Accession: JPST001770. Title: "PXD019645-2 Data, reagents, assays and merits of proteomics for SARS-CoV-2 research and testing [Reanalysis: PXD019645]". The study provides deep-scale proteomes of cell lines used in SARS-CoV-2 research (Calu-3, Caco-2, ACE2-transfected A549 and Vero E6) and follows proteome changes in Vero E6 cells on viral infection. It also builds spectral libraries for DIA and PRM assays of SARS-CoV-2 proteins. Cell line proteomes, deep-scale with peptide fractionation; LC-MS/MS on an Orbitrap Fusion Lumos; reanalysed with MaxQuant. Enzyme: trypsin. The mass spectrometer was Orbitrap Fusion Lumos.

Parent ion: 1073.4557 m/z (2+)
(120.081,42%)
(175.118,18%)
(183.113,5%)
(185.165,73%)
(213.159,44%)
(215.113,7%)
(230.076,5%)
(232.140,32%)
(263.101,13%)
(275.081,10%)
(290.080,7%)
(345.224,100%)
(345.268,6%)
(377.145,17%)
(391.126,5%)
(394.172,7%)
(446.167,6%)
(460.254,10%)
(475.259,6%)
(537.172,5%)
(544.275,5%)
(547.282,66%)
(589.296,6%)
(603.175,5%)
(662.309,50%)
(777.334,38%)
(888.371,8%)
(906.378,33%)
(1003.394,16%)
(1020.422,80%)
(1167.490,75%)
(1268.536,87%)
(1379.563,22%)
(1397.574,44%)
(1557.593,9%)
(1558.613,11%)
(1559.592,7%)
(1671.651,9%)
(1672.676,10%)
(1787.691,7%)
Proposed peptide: LVFDNC(cam)ETFNEDDSDIGR
Confidence: high
Molecular formula: C89H132N24O36S
Precursor error: +0.5 ppm
Cleavages seen: 15 of 17
Measured neutral mass: 2144.897 Da
Assigned peaks: 120.081 = immonium F, 175.118 = y1, 185.165 = a2, 213.159 = b2, 215.113 = y2-17, 230.076 = internal-DN, 232.140 = y2, 263.101 = internal-FD, 275.081 = internal-NC(cam), 290.080 = internal-C(cam)E, 345.224 = y3, 377.145 = internal-FDN, 391.126 = internal-C(cam)ET, 460.254 = y4, 537.172 = internal-FDNC(cam), 547.282 = y5, 589.296 = b5, 662.309 = y6, 777.334 = y7, 888.371 = y8-18, 906.378 = y8, 1003.394 = y9-17, 1020.422 = y9, 1167.490 = y10, 1268.536 = y11, 1379.563 = y12-18, 1397.574 = y12, 1671.651 = y14